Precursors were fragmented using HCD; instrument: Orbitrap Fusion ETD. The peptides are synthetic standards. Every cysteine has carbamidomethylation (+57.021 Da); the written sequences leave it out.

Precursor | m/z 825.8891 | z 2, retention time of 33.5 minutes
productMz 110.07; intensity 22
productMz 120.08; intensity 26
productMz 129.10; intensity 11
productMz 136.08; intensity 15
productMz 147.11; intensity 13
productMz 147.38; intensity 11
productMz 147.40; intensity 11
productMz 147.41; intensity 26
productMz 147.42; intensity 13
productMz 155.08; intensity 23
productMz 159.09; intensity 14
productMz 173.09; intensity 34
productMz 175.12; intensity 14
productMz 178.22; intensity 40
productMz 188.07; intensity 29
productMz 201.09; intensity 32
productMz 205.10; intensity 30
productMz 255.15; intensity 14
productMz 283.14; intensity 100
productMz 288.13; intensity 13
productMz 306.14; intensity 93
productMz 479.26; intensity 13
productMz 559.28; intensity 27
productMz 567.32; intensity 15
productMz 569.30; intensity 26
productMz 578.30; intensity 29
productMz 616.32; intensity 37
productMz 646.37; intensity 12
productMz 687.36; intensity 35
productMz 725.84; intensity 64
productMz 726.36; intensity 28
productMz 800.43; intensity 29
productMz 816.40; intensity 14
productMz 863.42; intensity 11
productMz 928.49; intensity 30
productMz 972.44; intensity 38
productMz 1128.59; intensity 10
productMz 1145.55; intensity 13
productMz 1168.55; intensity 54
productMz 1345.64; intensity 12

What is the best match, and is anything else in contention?
#1 AEPGQPVHALQGCTW (high)

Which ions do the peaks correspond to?
283.14,int PGQ
306.14,y2
725.84,y13++
1168.55,y10
972.44,y8
616.32,int PGQPVH
173.09,a2
201.09,b2
205.10,y1
110.07,H immonium
816.40,b8
159.09,W immonium
479.26,int PGQPV
288.13,y2-H2O
1345.64,b13
646.37,int PVHALQ
1128.59,b11

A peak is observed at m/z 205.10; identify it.
m/z: 205.10 | Ion: y1 | Description: the last residue (W), charge 1+

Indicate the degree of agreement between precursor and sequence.
Since the calculated m/z is 825.8883, the error works out to +1.0 ppm.